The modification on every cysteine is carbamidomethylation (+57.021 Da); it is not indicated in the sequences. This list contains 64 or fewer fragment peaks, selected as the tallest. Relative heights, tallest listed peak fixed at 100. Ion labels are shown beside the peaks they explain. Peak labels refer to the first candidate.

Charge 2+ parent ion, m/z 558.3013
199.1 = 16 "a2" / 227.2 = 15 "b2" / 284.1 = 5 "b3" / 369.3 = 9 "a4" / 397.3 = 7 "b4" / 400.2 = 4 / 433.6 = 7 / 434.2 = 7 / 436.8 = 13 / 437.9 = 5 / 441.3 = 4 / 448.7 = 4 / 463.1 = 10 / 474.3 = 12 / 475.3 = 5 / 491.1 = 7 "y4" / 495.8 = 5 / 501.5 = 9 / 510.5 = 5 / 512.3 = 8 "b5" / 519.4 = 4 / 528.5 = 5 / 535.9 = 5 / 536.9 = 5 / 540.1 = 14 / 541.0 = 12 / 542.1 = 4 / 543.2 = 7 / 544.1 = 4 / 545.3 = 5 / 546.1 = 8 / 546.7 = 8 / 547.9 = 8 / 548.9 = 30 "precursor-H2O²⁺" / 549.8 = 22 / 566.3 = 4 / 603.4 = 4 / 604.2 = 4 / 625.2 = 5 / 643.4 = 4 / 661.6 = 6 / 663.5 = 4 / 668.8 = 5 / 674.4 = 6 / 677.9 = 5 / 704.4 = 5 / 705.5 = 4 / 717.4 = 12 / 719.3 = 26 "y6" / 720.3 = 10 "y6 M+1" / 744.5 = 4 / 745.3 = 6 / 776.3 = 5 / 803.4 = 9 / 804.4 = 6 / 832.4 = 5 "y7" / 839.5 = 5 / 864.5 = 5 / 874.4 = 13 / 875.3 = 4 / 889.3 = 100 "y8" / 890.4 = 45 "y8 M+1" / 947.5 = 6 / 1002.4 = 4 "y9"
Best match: IIGIDIDDNK, very strong
Share of listed intensity explained: 46% | Cleavages seen: 6 of 9 | Protein: S-(hydroxymethyl)glutathione dehydrogenase (KP509_09G017100, A0A8T2U4W2) | Protein positions: 223-232 | Species: Ceratopteris richardii | Precursor neutral mass: 1114.588 Da | Order taken from the database: D7-K10

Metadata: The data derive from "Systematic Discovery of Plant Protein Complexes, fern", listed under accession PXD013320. The sample analysed here came from Ceratopteris richardii. The sample: run type: fraction series; material: frond extract; extract: native extract, size exclusion chromatography. The digestion used trypsin. Which instrument? Orbitrap Fusion. Expect fragment mass errors of up to 0.5 m/z.